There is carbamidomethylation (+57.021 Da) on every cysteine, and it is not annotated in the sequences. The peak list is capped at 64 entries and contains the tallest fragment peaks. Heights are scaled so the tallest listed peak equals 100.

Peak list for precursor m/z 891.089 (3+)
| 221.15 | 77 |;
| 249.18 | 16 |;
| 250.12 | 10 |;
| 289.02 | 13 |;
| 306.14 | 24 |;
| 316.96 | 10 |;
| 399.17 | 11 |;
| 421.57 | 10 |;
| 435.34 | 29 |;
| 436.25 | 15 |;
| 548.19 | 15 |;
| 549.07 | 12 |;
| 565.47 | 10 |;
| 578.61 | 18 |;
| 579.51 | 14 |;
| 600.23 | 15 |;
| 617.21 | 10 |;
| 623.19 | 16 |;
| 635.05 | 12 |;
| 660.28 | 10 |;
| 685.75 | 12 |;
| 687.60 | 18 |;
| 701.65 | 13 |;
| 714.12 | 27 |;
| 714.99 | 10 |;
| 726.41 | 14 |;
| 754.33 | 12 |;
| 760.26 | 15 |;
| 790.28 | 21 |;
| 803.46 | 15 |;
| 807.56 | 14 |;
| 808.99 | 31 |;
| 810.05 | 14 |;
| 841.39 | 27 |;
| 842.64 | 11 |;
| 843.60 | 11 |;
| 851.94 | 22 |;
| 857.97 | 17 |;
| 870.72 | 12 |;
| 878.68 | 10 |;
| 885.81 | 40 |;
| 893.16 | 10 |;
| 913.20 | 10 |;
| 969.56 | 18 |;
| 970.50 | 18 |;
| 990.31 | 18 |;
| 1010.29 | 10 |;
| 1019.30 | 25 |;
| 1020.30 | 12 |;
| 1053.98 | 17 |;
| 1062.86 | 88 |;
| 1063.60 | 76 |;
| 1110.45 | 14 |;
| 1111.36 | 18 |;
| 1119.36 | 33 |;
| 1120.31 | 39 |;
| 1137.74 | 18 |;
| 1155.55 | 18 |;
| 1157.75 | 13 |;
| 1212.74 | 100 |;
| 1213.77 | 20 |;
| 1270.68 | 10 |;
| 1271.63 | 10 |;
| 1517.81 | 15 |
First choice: TFGEISSEEKHGVDWQSGNALSHR, high, 99%
Monoisotopic mass: 2670.2423 Da
Explained intensity: 36%
Backbone bonds with an ion: 13 of 23
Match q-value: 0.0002
Observed mass: 2670.245 Da
Residues the ladder does not order: T1-F2, S7-H11, G18-L21, S22-R24
What each peak is: 1062.86 -> y19++, 221.15 -> a2, 1119.36 -> y20++, 841.39 -> y8, 714.12 -> y13++, 1019.30 -> y18++, 306.14 -> b3, 851.94 -> b15++, 1155.55 -> y10, 969.56 -> y9, 623.19 -> b11++, 249.18 -> b2, 548.19 -> b5, 701.65 -> b13++, 685.75 -> y12++, 754.33 -> y7, 399.17 -> y3, 617.21 -> b6-H2O, 1270.68 -> y11

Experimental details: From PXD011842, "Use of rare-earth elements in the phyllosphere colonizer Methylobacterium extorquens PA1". This one is from Methylorubrum extorquens PA1. Experimental condition: strain: PA1; material: bacterial cells. The protease used was trypsin. Acquisition details: instrument Orbitrap Fusion, fragmentation HCD. Expect fragment mass errors of up to 0.5 m/z.